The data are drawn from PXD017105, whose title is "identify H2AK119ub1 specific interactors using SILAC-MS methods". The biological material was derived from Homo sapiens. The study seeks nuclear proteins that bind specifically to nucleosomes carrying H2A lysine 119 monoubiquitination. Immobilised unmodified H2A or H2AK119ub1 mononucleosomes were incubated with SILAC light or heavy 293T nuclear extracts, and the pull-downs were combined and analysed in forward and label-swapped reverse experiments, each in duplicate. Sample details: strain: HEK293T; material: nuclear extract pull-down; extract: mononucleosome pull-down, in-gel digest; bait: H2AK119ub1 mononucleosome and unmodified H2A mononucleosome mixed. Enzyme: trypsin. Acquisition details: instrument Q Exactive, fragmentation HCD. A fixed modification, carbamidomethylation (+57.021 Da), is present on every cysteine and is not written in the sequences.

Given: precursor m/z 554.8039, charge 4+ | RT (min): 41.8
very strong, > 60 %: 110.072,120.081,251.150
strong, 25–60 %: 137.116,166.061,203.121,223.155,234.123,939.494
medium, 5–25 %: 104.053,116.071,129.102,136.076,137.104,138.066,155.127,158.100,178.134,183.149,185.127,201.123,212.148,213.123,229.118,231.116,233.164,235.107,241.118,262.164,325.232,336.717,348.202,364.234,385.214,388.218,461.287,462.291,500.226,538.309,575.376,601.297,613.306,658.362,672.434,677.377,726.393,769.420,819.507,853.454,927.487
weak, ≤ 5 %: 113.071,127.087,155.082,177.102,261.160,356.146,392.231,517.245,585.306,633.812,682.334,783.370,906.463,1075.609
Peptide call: LHIFSGAHGPEK[+8.0142]DFPLHLGK[+8.0142]
Conf.: 0.99
Modifications: a heavy SILAC label on K12 and a heavy SILAC label on K20 | Molecular formula: C91[13C]12H154N24[15N]4O26 | Monoisotopic mass: 2215.1873 Da | Explained intensity: 55% | Bonds covered: 11 of 19 | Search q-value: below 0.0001 | From protein: Mediator of DNA damage checkpoint protein 1 (MDC1, Q14676) | Residues: 34-53 | Neutral mass: 2215.186 Da
Labelled peaks: Imm-H 110.072, Imm-F 120.081, int(GP-CO) 127.087, y1-H2O 137.116, int(GP) 155.082, y1 155.127, y2 212.148, a2 223.155, int(IF-CO) 233.164, int(FS) 235.107, b2 251.150, int(IF) 261.160, y3 325.232, y6^2 336.717, int(PLH) 348.202, b3 364.234, int(PLHL) 461.287, y4 462.291, y5 575.376, y6 672.434, y12^2 677.377, b7 726.393, y16^2 853.454